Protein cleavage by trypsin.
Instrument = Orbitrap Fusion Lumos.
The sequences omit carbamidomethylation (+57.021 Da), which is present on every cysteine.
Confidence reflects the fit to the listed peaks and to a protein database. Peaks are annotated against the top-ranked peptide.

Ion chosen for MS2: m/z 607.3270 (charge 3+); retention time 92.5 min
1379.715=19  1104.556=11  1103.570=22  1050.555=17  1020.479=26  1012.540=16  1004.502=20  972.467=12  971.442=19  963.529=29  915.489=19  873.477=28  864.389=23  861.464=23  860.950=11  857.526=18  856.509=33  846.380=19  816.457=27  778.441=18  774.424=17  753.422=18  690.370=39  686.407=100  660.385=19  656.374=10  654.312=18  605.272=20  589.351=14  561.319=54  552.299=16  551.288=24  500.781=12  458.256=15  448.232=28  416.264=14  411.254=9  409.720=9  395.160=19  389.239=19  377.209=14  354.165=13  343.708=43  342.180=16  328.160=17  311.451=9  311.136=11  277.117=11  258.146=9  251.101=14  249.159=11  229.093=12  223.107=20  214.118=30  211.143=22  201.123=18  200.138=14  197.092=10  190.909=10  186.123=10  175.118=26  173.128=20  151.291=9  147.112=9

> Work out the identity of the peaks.
147.11 is y1 +K, 778.44 is y7, 915.49 is y8 +H, 458.26 is y8²⁺, 1103.57 is y10 +ST, 552.30 is y10²⁺, 1379.72 is y12 +YL, 690.37 is y12²⁺, 860.95 is y15²⁺ +NNI, 214.12 is b2 +VN, 328.16 is b3 +N, 197.09 is b2-NH3, 311.14 is b3-NH3, 186.12 is a2

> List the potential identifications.
VNNIYLSTHGFLSNLK
Certainty: confident, 99%
Close rivals: none found

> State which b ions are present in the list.
b2 and b3.

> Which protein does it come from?
WD repeat-containing protein 19 (WDR19, Q8NEZ3), residues 627 to 642.

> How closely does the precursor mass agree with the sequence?
-2.0 ppm, based on a calculated m/z of 607.3282.